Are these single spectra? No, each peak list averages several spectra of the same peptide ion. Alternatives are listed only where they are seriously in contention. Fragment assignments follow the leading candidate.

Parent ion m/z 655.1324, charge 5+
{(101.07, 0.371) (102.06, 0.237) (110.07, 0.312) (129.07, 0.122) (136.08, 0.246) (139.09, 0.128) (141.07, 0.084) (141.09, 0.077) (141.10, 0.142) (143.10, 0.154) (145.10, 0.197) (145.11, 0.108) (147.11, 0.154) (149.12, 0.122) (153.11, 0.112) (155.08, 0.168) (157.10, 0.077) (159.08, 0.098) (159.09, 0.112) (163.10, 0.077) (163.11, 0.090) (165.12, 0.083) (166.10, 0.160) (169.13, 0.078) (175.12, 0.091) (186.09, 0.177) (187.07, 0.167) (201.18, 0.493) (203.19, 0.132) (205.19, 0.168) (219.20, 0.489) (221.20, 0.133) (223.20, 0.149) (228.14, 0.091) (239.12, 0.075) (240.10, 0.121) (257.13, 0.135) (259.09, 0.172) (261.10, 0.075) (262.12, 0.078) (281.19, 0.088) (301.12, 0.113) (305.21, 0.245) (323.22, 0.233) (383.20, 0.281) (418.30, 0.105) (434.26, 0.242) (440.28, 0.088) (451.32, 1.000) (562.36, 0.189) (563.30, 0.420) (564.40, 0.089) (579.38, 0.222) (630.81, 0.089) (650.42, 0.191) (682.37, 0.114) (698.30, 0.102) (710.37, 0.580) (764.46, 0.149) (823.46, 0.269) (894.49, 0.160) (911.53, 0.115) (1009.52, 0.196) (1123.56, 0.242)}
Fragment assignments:
y(1)+	451.32
y(2)+	579.38
y(3)+	650.42
y(4)+	764.46
y(5)+	911.53
b(1)+	434.26
b(2)+	563.30
b(3)+	710.37
b(4)+	823.46
b(5)+	894.49
b(6)+	1009.52
b(7)+	1123.56
y(2)-NH3+	562.36
a(3)+	682.37
internal-ADN	301.12
internal-PGID	383.20
imm(Q)	101.07
imm(E)	102.06
tag ion	305.21
Matches:
- (itraq8)-EEFLADNPGIDAEDANVQQFNAQK(itraq8) - 99%
Mods: an iTRAQ 8-plex tag on the N-terminus and an iTRAQ 8-plex tag on K24
Calculated mass: 3270.6254 Da
Backbone bonds with an ion: 12 of 23
Species: Escherichia coli
Stretches of unproven order: P8-Q19

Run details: The sample comes from Escherichia coli. The peptide ions were fragmented by HCD.